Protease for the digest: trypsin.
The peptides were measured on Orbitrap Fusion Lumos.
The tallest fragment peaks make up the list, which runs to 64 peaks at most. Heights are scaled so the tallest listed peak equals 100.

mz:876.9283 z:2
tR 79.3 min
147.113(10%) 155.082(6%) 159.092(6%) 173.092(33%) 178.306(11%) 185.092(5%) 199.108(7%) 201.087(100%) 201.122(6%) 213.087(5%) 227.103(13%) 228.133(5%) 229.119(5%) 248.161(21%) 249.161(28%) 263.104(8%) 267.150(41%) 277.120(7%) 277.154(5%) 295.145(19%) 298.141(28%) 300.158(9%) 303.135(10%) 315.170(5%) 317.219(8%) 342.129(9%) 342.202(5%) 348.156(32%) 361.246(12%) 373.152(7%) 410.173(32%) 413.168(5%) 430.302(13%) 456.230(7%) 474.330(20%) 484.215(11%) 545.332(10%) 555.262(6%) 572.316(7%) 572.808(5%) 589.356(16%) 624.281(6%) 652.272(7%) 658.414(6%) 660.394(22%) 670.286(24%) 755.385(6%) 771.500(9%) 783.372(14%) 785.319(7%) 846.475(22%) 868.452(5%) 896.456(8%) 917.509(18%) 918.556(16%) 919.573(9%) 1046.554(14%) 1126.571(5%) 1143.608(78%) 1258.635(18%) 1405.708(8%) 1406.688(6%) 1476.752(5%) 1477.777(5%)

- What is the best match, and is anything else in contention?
  AEFFDPEAWADLLTK, 99%

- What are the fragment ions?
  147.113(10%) [y1+] 155.082(6%) [?] 159.092(6%) [imm. W] 173.092(33%) [a2+] 178.306(11%) [?] 185.092(5%) [internal DP-CO] 199.108(7%) [internal PE-CO] 201.087(100%) [b2+] 201.122(6%) [internal DL-CO] 213.087(5%) [internal DP] 227.103(13%) [internal PE] 228.133(5%) [?] 229.119(5%) [internal DL] 248.161(21%) [y2+] 249.161(28%) [?] 263.104(8%) [internal FD] 267.150(41%) [internal FF-CO] 277.120(7%) [internal EF] 277.154(5%) [?] 295.145(19%) [internal FF] 298.141(28%) [internal PEA] 300.158(9%) [internal ADL] 303.135(10%) [?] 315.170(5%) [?] 317.219(8%) [?] 342.129(9%) [internal DPE] 342.202(5%) [internal DLL] 348.156(32%) [b3+] 361.246(12%) [y3+] 373.152(7%) [internal WAD] 410.173(32%) [internal FFD] 413.168(5%) [internal DPEA] 430.302(13%) [?] 456.230(7%) [?] 474.330(20%) [y4+] 484.215(11%) [?] 545.332(10%) [?] 555.262(6%) [?] 572.316(7%) [?] 572.808(5%) [?] 589.356(16%) [y5+] 624.281(6%) [?] 652.272(7%) [?] 658.414(6%) [?] 660.394(22%) [y6+] 670.286(24%) [internal PEAWAD] 755.385(6%) [?] 771.500(9%) [?] 783.372(14%) [?] 785.319(7%) [?] 846.475(22%) [y7+] 868.452(5%) [?] 896.456(8%) [?] 917.509(18%) [y8+] 918.556(16%) [?] 919.573(9%) [?] 1046.554(14%) [y9+] 1126.571(5%) [y10-NH3+] 1143.608(78%) [y10+] 1258.635(18%) [y11+] 1405.708(8%) [y12+] 1406.688(6%) [?] 1476.752(5%) [?] 1477.777(5%) [?]

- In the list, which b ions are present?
  b2 and b3.

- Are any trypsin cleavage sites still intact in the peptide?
  No.

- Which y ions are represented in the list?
  y1, y2, y3, y4, y5, y6, y7, y8, y9, y10, y11 and y12.

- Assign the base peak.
  The peak at m/z 201.087 is assigned to b2+, which represents the first 2 residues (AE), charge 1+.